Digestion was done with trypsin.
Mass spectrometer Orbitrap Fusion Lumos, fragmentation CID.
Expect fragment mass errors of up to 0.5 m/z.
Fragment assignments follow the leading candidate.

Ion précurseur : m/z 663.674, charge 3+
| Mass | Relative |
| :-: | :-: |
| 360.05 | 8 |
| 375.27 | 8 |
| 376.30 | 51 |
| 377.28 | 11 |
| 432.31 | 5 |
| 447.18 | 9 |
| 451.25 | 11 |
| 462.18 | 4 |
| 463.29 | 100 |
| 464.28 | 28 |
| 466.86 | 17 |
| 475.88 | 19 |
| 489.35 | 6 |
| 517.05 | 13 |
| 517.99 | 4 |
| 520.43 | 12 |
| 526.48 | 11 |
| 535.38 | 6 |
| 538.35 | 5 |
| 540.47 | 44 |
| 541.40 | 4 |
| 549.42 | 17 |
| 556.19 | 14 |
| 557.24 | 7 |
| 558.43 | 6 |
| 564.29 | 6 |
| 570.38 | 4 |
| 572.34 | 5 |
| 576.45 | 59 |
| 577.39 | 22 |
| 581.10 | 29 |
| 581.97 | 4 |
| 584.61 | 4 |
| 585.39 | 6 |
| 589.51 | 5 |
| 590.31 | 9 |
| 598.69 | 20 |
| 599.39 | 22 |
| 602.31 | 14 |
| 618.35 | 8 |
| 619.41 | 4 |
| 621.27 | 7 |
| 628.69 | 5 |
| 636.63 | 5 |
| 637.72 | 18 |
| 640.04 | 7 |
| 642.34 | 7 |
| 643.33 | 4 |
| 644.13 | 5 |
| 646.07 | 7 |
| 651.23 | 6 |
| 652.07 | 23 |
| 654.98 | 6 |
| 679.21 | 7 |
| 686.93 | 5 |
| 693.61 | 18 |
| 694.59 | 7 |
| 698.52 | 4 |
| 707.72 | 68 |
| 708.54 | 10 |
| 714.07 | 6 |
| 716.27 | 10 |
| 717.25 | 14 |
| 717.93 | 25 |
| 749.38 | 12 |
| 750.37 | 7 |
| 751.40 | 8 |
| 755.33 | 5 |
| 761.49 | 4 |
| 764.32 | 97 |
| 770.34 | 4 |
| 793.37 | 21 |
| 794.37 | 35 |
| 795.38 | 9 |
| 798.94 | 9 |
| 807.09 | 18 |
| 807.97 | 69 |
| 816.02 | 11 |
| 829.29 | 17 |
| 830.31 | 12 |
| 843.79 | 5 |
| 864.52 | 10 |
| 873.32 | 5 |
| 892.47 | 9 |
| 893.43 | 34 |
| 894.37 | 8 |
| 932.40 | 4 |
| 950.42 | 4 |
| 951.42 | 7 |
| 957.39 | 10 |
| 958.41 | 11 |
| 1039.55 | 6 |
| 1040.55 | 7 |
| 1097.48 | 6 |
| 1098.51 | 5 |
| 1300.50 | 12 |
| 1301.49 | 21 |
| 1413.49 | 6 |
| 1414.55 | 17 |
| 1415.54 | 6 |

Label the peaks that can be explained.
376.30 y1 +K(tmt)
463.29 y2 +S
576.45 y3 +L
517.05 y7(2+)
581.10 y8(2+) +Q
637.72 y9(2+) +L
717.25 y10(2+) +C(cam)
360.05 b3 +DED
556.19 b5 +PV
716.27 b6 +C(cam)
829.29 b7 +L
957.39 b8 +Q
1300.50 b11 +LDD
1413.49 b12 +I
707.72 b12(2+)
764.32 b13(2+) +L
377.28 y1 13C
464.28 y2 13C
557.24 b5 13C
577.39 y3 13C

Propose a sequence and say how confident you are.
DEDPVC(cam)LQLDDILSK(tmt) (secure)

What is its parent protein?
Thioredoxin-like protein 4B (TXNL4B, Q9NX01), residues 33 to 47.

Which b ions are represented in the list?
b3, b5, b6, b7, b8, b11, b12 and b13.

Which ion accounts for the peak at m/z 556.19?
The peak at m/z 556.19 is the ion b5, which here means the first 5 residues (DEDPV), charge 1+.